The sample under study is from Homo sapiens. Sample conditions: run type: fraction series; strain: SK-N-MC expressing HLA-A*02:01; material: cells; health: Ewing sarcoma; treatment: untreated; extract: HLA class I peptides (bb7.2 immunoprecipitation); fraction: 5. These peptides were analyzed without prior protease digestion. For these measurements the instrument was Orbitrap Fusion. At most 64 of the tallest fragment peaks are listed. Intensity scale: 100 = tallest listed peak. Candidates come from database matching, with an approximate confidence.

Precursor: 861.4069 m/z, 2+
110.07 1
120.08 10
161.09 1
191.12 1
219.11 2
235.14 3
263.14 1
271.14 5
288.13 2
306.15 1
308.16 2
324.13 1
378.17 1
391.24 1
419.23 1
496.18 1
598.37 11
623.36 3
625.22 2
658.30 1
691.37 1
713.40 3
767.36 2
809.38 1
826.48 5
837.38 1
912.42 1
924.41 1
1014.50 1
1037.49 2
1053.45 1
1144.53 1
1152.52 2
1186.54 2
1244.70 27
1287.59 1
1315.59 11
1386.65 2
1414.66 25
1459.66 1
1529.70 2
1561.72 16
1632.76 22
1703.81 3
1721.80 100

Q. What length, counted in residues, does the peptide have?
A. Its length is 16 residues.

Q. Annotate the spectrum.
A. precursor = 1721.80 | b(13) = 1414.66 | b(15) = 1632.76 | b(14) = 1561.72 | b(12) = 1315.59 | Imm-F = 120.08 | a(2) = 235.14 | b(11) = 1186.54 | y(3) = 308.16 | a(13) = 1386.65 | b(12)^2 = 658.30 | b(6) = 691.37 | y(11) = 1144.53 | y(14) = 1459.66 | y(2) = 161.09 | int. GHE = 324.13 | a(12) = 1287.59 | b(9) = 1014.50 | Imm-H = 110.07 | b(2) = 263.14 | b(3) = 378.17

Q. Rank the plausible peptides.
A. YVDSLIGHEGDEVFAA
Estimated confidence: 99%

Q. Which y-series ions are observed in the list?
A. y2, y3, y11 and y14.

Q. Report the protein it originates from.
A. Homeobox protein Hox-D9 (HOXD9, P28356), residues 21 to 36.